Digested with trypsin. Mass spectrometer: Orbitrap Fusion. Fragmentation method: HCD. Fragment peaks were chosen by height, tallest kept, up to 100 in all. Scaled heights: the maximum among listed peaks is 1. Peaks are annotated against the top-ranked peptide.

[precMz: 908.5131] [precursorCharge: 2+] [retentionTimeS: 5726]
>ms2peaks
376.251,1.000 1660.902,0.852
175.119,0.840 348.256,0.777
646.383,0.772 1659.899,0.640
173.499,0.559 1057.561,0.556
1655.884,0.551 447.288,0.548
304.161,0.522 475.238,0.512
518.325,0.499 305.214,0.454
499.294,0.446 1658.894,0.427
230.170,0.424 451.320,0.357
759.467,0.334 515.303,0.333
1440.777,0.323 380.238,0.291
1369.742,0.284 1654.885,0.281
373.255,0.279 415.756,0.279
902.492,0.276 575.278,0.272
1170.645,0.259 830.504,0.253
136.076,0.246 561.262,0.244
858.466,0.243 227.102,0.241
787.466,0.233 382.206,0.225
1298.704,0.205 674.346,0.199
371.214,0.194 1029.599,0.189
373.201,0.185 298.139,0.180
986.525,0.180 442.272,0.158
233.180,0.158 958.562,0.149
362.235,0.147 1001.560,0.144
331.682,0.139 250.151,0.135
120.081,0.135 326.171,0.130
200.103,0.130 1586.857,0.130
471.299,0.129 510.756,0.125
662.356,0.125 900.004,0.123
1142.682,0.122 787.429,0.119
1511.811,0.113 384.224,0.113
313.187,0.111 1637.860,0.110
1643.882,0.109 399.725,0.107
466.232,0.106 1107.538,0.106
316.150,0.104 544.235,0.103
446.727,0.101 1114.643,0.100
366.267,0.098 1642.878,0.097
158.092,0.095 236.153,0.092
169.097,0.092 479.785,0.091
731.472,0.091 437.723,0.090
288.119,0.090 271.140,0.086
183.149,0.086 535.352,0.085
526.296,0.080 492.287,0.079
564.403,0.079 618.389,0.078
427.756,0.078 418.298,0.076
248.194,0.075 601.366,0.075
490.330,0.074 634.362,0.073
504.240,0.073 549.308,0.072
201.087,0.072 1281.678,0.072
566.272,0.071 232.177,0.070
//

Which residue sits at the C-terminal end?
Arginine (R)

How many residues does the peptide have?
Residues: 15.

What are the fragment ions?
175.119 → y1 +R
304.161 → y2 +E
504.240 → y4 +AE
561.262 → y5 +G
674.346 → y6 +L
787.429 → y7 +L
858.466 → y8 +A
986.525 → y9 +Q
1057.561 → y10 +A
1170.645 → y11 +I
1298.704 → y12 +Q
1369.742 → y13 +A
1440.777 → y14 +A
376.251 → b1 +[TMTpro]-A
447.288 → b2 +A
518.325 → b3 +A
646.383 → b4 +Q
759.467 → b5 +I
830.504 → b6 +A
958.562 → b7 +Q
1029.599 → b8 +A
1142.682 → b9 +L
158.092 → y1-NH3
544.235 → y5-NH3
1281.678 → y12-NH3
348.256 → a1
490.330 → a3
618.389 → a4
731.472 → a5
900.004 → parent-NH3²⁺
200.103 → int. AQ
201.087 → int. AE
271.140 → int. AAQ
313.187 → int. AQI
384.224 → int. AAQI
305.214 → whole tag

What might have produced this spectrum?
[TMTpro]-AAAQIAQALLGAEER
Match confidence: confident

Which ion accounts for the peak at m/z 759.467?
Peak m/z 759.467 -> b5: the first 5 residues (AAAQI), charge 1+.

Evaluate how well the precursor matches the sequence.
Compared with the calculated m/z (908.5160), the error amounts to -3.2 ppm.

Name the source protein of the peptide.
Voltage-gated inwardly rectifying potassium channel KCNH2 (Kcnh2, O08962), residues 78 to 92.